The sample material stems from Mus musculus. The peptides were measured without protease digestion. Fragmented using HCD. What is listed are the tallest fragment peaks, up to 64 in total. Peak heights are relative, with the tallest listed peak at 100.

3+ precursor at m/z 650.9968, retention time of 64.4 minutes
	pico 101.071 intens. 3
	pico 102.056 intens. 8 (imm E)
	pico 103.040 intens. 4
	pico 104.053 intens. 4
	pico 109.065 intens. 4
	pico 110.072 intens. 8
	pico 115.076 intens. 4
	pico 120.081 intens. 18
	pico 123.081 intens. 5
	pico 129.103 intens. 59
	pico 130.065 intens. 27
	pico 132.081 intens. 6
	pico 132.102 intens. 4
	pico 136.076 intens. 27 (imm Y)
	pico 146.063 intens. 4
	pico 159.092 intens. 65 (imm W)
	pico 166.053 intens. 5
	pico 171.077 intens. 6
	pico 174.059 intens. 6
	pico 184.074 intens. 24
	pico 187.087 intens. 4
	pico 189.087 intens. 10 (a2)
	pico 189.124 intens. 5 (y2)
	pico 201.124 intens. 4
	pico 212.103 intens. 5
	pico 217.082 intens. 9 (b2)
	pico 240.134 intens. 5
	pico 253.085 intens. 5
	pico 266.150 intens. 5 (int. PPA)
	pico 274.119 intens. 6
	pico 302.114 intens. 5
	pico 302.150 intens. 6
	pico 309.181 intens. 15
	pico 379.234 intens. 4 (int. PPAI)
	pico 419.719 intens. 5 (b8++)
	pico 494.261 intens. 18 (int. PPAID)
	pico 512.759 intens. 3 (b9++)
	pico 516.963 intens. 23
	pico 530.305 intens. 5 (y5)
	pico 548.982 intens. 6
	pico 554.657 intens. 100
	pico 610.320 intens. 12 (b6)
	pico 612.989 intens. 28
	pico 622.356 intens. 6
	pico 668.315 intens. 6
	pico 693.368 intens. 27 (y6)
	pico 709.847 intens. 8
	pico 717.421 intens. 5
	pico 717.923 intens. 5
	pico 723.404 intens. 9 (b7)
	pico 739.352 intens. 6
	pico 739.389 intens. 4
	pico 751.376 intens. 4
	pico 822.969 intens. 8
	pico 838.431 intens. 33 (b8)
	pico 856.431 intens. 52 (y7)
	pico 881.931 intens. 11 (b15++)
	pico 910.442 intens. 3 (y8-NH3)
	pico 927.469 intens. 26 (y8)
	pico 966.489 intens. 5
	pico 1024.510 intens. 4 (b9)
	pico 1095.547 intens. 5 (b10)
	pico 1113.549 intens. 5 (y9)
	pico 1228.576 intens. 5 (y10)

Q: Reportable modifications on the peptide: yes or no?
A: No reportable modification.

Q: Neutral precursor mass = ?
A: 1949.969 Da, the result of (m/z minus 1.00728) times 3.

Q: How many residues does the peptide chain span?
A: Length: 17 residues.

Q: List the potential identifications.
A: SEKPPAIDWAYYRANVA (99%)

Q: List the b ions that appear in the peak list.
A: b2, b6, b7, b8, b9, b10 and b15.

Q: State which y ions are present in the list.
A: y2, y5, y6, y7, y8, y9 and y10.

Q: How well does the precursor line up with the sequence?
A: The error is +2.6 ppm, given a calculated m/z of 650.9951.